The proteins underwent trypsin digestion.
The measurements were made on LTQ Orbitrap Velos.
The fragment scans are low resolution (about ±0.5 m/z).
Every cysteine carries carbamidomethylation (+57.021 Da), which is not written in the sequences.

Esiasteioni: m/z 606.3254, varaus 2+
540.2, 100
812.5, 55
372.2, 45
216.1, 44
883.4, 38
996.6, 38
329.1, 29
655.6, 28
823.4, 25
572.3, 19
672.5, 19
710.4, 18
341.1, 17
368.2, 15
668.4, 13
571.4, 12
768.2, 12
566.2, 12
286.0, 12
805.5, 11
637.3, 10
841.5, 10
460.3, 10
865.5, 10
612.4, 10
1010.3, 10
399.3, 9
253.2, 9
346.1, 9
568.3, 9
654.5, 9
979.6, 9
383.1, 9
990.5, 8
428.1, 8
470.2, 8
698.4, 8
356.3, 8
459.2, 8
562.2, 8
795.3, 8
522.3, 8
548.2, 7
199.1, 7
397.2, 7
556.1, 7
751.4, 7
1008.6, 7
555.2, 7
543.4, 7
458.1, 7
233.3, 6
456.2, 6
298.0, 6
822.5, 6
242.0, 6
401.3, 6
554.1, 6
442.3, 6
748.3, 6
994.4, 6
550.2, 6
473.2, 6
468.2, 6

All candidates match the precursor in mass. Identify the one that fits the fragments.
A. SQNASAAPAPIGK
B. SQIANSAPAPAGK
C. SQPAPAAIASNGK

Answer: B (SQIANSAPAPAGK). The b and y ion matches total 4 for A, 11 for B and 3 for C.

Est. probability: 99%
Peak assignments: 199.1 b(2)-NH3; 216.1 b(2); 329.1 b(3); 372.2 y(4); 383.1 b(4)-NH3; 442.3 y(10)²⁺; 522.3 y(6)-H2O; 540.2 y(6); 698.4 y(8); 751.4 b(8)-H2O; 795.3 y(9)-NH3; 812.5 y(9); 822.5 b(9)-H2O; 823.4 b(9)-NH3; 865.5 y(10)-H2O; 883.4 y(10); 990.5 b(11)-H2O; 996.6 y(11); 1008.6 b(11)